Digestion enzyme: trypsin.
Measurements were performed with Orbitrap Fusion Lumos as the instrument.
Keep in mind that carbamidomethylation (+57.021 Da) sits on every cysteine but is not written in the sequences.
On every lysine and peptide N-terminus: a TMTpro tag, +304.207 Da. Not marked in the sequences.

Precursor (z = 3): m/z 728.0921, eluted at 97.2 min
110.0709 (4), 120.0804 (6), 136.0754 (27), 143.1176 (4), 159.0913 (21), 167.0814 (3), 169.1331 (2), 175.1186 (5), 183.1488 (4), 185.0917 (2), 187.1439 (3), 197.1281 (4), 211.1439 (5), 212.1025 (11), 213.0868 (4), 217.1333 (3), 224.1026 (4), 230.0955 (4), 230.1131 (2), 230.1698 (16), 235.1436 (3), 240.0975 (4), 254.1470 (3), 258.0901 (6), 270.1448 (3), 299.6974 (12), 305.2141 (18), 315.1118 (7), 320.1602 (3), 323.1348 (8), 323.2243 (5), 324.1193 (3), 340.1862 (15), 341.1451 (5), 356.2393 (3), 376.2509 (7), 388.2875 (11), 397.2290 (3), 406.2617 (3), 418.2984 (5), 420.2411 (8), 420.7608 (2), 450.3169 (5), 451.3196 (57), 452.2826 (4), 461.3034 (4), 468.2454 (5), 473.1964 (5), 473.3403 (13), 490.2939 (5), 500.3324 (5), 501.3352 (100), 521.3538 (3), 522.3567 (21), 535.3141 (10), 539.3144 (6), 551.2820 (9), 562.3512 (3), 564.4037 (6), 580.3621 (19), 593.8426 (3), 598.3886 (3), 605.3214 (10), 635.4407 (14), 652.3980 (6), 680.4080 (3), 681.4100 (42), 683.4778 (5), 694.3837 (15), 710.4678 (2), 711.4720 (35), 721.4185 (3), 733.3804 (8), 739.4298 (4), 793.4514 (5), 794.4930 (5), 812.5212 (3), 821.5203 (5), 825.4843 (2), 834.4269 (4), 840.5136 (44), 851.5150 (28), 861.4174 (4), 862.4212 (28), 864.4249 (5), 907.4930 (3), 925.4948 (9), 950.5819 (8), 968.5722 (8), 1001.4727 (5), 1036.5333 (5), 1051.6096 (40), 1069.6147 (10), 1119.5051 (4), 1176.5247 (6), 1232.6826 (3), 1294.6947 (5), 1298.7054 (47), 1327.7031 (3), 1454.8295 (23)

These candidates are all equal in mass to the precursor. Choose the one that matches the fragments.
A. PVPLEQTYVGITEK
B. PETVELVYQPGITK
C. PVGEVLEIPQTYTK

A

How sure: 99%
Assigned peaks: 451.32 is y1, 580.36 is y2, 681.41 is y3, 794.49 is y4, 851.52 is y5, 950.58 is y6, 501.34 is b2, 598.39 is b3, 711.47 is b4, 840.51 is b5, 968.57 is b6, 1069.61 is b7, 1232.68 is b8, 562.35 is y2-H2O, 1051.61 is b7-H2O, 473.34 is a2, 683.48 is a4, 812.52 is a5, 169.13 is int(VP-CO), 183.15 is int(PL-CO), 197.13 is int(VP), 211.14 is int(PL), 212.10 is int(QT-H2O), 230.11 is int(QT), 320.16 is int(YVG), 340.19 is int(PLE), 468.25 is int(PLEQ), 136.08 is Imm-Y, 305.21 is cleaved tag